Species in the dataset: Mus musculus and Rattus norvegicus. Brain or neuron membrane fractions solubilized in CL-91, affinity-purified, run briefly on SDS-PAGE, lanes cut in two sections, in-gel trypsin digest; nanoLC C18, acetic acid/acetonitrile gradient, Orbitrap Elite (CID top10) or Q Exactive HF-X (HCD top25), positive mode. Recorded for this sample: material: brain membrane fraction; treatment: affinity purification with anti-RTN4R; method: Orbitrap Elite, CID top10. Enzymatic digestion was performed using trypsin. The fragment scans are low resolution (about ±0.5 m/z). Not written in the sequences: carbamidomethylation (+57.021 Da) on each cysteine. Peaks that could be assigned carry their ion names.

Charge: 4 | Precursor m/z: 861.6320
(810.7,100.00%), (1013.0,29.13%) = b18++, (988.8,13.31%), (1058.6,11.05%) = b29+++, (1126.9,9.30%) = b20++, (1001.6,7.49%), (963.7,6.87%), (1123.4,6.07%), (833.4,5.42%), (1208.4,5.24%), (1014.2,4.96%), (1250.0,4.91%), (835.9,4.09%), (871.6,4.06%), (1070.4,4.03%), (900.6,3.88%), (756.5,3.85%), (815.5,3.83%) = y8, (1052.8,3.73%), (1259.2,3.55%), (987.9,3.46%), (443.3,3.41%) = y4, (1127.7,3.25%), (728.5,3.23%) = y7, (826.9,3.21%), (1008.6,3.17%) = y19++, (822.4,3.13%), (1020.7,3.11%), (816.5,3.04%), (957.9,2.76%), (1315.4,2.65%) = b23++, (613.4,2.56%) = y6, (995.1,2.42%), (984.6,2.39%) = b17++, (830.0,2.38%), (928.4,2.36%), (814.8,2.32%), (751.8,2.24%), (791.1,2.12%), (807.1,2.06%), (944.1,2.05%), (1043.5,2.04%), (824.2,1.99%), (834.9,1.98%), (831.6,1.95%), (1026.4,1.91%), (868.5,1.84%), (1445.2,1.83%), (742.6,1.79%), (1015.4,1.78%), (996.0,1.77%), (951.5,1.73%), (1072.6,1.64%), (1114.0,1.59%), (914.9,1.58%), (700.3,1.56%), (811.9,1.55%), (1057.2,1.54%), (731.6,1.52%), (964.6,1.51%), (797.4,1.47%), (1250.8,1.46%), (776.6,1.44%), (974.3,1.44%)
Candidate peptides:
1. SLCSEDHDGYYTTTHEAGNLYTLSDGLGNPR (confidence 99%)
Mods: only the fixed ones; Error: -0.6 ppm; Cleavages seen: 9 of 30; Source protein: NHS-like protein 1 (Nhsl1, Q8CAF4); Protein's organism: Mus musculus; Observed mass: 3442.499 Da; Residues the ladder does not order: S1-T12, T13-A17, N19-L20, Y21-L23, G26-L27, G28-N29, P30-R31